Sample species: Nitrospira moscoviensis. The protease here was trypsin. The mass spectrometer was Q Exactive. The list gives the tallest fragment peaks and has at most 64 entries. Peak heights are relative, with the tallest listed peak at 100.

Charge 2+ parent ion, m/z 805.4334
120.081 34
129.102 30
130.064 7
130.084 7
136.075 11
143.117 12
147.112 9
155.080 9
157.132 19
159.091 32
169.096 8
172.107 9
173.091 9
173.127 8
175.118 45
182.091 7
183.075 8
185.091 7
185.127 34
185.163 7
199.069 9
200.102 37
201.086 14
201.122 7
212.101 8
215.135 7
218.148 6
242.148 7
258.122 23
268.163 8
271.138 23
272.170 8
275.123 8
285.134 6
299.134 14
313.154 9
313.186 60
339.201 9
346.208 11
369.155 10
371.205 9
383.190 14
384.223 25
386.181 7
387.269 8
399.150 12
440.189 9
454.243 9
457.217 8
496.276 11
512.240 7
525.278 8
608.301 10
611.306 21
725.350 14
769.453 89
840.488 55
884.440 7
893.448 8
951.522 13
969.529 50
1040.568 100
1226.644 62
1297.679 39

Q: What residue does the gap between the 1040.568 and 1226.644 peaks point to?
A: The observed gap, 186.076, agrees with the residue mass of tryptophan (W), 186.079.

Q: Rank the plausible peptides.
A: LAQAWAEAPGVELVR [99%]

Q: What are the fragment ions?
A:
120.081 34 ?
129.102 30 ?
130.064 7 ?
130.084 7 ?
136.075 11 ?
143.117 12 ?
147.112 9 ?
155.080 9 int(PG)
157.132 19 a2
159.091 32 imm. W
169.096 8 int(AP)
172.107 9 int(AQ-CO)
173.091 9 int(AE-CO)
173.127 8 ?
175.118 45 y1
182.091 7 ?
183.075 8 int(AE-H2O)
185.091 7 ?
185.127 34 b2
185.163 7 ?
199.069 9 ?
200.102 37 int(AQ)
201.086 14 int(AE)
201.122 7 ?
212.101 8 ?
215.135 7 ?
218.148 6 ?
242.148 7 ?
258.122 23 int(AW)
268.163 8 ?
271.138 23 int(AQA)
272.170 8 ?
275.123 8 ?
285.134 6 ?
299.134 14 ?
313.154 9 ?
313.186 60 b3
339.201 9 ?
346.208 11 ?
369.155 10 ?
371.205 9 ?
383.190 14 int(PGVE)
384.223 25 b4
386.181 7 int(QAW)
387.269 8 y3
399.150 12 ?
440.189 9 ?
454.243 9 ?
457.217 8 int(AQAW)
496.276 11 int(PGVEL)
512.240 7 ?
525.278 8 ?
608.301 10 ?
611.306 21 ?
725.350 14 ?
769.453 89 y7
840.488 55 y8
884.440 7 ?
893.448 8 ?
951.522 13 y9-H2O
969.529 50 y9
1040.568 100 y10
1226.644 62 y11
1297.679 39 y12

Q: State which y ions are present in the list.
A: y1, y3, y7, y8, y9, y10, y11 and y12.

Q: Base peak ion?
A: At m/z 1040.568: y10, corresponding to the last 10 residues (AEAPGVELVR), charge 1+.